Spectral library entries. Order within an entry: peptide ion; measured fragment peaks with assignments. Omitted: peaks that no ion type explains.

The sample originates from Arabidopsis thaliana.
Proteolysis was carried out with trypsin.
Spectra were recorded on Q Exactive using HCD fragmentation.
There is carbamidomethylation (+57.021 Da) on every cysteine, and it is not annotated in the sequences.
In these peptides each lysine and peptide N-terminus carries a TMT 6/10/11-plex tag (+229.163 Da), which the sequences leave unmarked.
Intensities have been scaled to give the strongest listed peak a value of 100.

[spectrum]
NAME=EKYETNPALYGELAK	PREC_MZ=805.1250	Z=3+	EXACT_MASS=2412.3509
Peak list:
mz=230.169 | y=81 | ion=intact tag,
mz=376.274 | y=54 | ion=y1,
mz=447.311 | y=35 | ion=y2,
mz=560.395 | y=27 | ion=y3,
mz=612.338 | y=54 | ion=b6^2,
mz=660.863 | y=38 | ion=b7^2,
mz=689.440 | y=13 | ion=y4,
mz=696.383 | y=100 | ion=b8^2,
mz=746.462 | y=77 | ion=y5,
mz=752.917 | y=62 | ion=b9^2,
mz=834.450 | y=20 | ion=b10^2,
mz=862.967 | y=13 | ion=b11^2,
mz=909.522 | y=52 | ion=y6,
mz=927.487 | y=24 | ion=b12^2,
mz=984.015 | y=14 | ion=b13^2,
mz=1022.599 | y=26 | ion=y7,
mz=1190.680 | y=20 | ion=y9,
mz=1223.666 | y=12 | ion=b6
Confidence: 99%

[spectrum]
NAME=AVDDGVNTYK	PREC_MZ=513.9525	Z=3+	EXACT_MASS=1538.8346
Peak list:
mz=136.076 | y=10 | ion=imm. Y,
mz=216.097 | y=4 | ion=int. NT,
mz=230.170 | y=34 | ion=intact tag,
mz=273.212 | y=6 | ion=a1,
mz=301.207 | y=7 | ion=b1,
mz=368.710 | y=4 | ion=y4-18^2,
mz=369.207 | y=6 | ion=y4-17^2,
mz=376.275 | y=63 | ion=y1,
mz=400.275 | y=9 | ion=b2,
mz=539.338 | y=42 | ion=y2,
mz=602.336 | y=5 | ion=a4,
mz=630.330 | y=25 | ion=b4,
mz=640.387 | y=16 | ion=y3,
mz=687.351 | y=100 | ion=b5,
mz=736.423 | y=9 | ion=y4-18,
mz=737.404 | y=14 | ion=y4-17,
mz=754.425 | y=15 | ion=y4,
mz=758.424 | y=20 | ion=a6,
mz=786.418 | y=22 | ion=b6,
mz=900.460 | y=7 | ion=b7
Confidence: 99%